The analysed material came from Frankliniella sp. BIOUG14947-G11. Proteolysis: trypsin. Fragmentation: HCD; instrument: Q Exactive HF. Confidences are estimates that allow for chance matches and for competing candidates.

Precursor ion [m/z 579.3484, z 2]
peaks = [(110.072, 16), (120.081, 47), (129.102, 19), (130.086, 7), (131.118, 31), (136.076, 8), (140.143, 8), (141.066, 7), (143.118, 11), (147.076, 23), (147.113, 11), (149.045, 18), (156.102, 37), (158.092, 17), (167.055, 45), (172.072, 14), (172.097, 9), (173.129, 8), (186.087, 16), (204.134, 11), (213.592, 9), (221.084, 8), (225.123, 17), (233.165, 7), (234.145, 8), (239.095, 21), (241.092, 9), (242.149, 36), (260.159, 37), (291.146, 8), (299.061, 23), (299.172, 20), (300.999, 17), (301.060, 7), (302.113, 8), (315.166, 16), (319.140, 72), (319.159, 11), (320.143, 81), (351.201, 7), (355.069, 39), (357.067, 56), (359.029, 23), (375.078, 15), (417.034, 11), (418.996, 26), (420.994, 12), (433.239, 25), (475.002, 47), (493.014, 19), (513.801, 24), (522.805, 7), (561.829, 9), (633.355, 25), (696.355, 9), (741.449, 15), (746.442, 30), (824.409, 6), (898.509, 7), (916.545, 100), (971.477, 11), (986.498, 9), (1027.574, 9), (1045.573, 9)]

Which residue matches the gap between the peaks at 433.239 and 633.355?
The interval measures 200.116 and matches lysine (K) with lactylation, residue mass 200.116.

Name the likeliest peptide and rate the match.
LQGLLK[Lactyl]AQSK (0.90)

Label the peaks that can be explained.
916.545 [y8], 242.149 [b2], 746.442 [y6], 433.239 [y4], 633.355 [y5], 513.801 [y9-H2O 2+], 299.172 [b3], 129.102 [y1-H2O], 225.123 [b2-NH3], 147.113 [y1], 1027.574 [y9-NH3], 234.145 [y2], 130.086 [y1-NH3], 522.805 [y9 2+]

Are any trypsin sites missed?
No, none.

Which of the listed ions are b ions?
b2 and b3.